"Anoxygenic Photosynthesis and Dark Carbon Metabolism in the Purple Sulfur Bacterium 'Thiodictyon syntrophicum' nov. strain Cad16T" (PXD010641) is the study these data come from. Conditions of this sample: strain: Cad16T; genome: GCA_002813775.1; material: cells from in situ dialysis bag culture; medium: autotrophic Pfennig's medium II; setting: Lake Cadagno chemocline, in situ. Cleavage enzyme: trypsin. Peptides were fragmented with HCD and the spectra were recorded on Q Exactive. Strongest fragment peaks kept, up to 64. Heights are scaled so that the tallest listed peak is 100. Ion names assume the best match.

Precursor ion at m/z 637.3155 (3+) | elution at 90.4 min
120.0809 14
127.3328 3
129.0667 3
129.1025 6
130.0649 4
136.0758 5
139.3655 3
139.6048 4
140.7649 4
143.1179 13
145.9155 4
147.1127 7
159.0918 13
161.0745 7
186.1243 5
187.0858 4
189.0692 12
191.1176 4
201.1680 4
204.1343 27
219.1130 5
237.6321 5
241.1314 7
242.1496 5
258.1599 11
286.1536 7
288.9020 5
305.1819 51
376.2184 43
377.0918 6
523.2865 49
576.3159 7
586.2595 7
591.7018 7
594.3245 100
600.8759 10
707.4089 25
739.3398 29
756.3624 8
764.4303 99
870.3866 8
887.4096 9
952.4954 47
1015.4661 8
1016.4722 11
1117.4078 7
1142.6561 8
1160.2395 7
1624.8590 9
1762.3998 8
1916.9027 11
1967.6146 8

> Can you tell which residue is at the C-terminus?
K, lysine.

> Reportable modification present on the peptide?
No, none to report.

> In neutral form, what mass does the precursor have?
That works out to 1908.925 Da: (m/z − 1.00728) × 3.

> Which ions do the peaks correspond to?
147.1127 y1 +K, 204.1343 y2 +G, 305.1819 y3 +T, 376.2184 y4 +A, 523.2865 y5 +F, 594.3245 y6 +A, 707.4089 y7 +I, 764.4303 y8 +G, 952.4954 y10 +GM, 286.1536 b2 +WV, 586.2595 b5 +ENG, 756.3624 b7 +IG, 887.4096 b8 +M, 1015.4661 b10 +AG, 129.1025 y1-H2O, 186.1243 y2-H2O, 576.3159 y6-H2O, 739.3398 b7-NH3, 870.3866 b8-NH3, 258.1599 a2, 129.0667 int(AG), 161.0745 int(GM-CO), 189.0692 int(GM), 191.1176 int(AF-CO), 219.1130 int(AF), 242.1496 int(GIA), 120.0809 imm F, 159.0918 imm W

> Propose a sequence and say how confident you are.
WVENGIGMAGMGIAFATGK
Est. probability: 0.99
Runners-up: none close